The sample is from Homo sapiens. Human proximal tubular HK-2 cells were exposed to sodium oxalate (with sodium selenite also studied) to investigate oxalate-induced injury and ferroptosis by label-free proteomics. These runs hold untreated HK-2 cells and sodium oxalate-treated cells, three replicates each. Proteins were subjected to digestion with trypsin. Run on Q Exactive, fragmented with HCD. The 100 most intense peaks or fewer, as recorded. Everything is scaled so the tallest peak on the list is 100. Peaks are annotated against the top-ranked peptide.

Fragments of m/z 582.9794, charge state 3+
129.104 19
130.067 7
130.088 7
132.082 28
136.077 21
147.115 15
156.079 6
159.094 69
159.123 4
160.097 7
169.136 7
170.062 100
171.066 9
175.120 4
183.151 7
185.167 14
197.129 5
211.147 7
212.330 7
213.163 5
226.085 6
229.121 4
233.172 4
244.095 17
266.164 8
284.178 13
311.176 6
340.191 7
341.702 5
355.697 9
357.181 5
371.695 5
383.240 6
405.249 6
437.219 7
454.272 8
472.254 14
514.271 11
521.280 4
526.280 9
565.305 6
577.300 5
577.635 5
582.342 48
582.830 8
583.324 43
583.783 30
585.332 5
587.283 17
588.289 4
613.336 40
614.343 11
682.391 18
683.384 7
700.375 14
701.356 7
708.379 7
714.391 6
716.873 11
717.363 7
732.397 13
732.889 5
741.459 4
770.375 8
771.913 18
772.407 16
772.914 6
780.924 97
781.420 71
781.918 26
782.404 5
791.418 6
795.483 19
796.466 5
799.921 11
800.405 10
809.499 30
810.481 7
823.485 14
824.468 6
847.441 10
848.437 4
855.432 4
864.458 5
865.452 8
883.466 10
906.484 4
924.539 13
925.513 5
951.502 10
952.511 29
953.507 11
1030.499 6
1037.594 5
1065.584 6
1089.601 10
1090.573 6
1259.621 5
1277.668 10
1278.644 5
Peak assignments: y1 = 147.115, y2 = 284.178, y4 = 472.254, y5 = 587.283, y6 = 700.375, y7 = 847.441, y12^2 = 732.397, y13^2 = 780.924, y1-18 = 129.104, y1-17 = 130.088, y2-18 = 266.164, y13-18^2 = 771.913, b6-17 = 770.375, b7-17 = 883.466, p-17^3 = 577.300, int(PYLF) = 521.280, immonium Y = 136.077, immonium W = 159.094, immonium W iso1 = 160.097, p-17^3 iso1 = 577.635, y5 iso1 = 588.289, y13^2 iso1 = 781.420, y13^2 iso2 = 781.918, y7 iso1 = 848.437
First choice: WPSRPYLFLDSTHK (confidence 0.99)
PTMs: none | Elemental formula: C83H119N21O21 | Calculated monoisotopic mass: 1745.8889 Da | Matched intensity: 36% | Cleavages seen: 8 of 13 | Source protein: Unconventional myosin-Ib (MYO1B, O43795) | Precursor neutral mass: 1745.916 Da | Specificity: one end was not made by the enzyme | Stretches of unproven order: S3-L7, S11-T12